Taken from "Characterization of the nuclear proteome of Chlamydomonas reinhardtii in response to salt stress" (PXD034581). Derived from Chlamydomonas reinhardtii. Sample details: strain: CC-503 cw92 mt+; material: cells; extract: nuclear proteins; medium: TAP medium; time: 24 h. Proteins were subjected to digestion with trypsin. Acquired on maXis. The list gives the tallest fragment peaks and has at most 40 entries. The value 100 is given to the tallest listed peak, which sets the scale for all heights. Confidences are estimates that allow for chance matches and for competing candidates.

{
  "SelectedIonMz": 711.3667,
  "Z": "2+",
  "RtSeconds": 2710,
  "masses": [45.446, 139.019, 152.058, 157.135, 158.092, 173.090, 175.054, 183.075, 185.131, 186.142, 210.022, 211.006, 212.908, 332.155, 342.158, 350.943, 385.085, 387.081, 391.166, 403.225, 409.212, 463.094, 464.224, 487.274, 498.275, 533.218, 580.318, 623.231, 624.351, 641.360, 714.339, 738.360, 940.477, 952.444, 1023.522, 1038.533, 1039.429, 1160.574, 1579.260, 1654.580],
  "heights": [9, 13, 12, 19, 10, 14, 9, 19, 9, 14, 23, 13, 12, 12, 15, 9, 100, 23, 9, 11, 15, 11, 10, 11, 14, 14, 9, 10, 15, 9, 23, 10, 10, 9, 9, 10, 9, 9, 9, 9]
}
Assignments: y5 624.351, y8 940.477, b2 185.131, y1-NH3 158.092, y6-NH3 738.360, a2 157.135
Top hit: ALAEPNAMHLAQR (90%)
PTMs: none
Formula: C60H100N20O18S
Theoretical neutral mass: 1420.7245 Da
Precursor error: -4.0 ppm
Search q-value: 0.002
Protein match: Uncharacterized protein (CHLRE_06g257300v5, A0A2K3DME4)
Protein positions: 189-201
Taxon: Chlamydomonas reinhardtii
Neutral mass: 1420.719 Da
Order not shown by the fragments: A1-L2, A3-P5, N6-M8, H9-R13